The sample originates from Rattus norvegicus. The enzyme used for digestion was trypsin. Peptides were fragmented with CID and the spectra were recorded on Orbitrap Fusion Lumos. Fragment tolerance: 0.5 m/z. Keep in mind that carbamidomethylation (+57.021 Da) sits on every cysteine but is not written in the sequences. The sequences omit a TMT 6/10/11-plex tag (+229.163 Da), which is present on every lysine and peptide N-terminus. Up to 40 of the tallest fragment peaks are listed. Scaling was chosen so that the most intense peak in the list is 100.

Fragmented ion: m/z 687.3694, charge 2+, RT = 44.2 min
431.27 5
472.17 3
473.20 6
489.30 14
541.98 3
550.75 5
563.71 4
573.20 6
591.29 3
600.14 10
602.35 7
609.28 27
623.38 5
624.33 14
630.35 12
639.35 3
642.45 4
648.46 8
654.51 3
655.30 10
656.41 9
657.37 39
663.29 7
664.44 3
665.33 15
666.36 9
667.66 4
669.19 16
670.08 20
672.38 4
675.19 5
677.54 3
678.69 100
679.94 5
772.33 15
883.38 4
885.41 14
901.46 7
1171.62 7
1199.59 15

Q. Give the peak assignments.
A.
489.30: y4
772.33: y7
901.46: y8
473.20: b2
602.35: b3
885.41: b6
550.75: b8++
1199.59: b9
472.17: y4-NH3
883.38: y8-H2O
642.45: b4-NH3
1171.62: a9
678.69: precursor-H2O++

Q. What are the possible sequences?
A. SREGPENTVR, probability 0.99

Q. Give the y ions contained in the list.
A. y4, y7 and y8.

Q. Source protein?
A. Tether containing UBX domain for GLUT4 (Aspscr1, A6HLH6), residues 84 to 93.

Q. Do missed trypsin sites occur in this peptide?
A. The enzyme failed to cut after R2, giving a count of 1.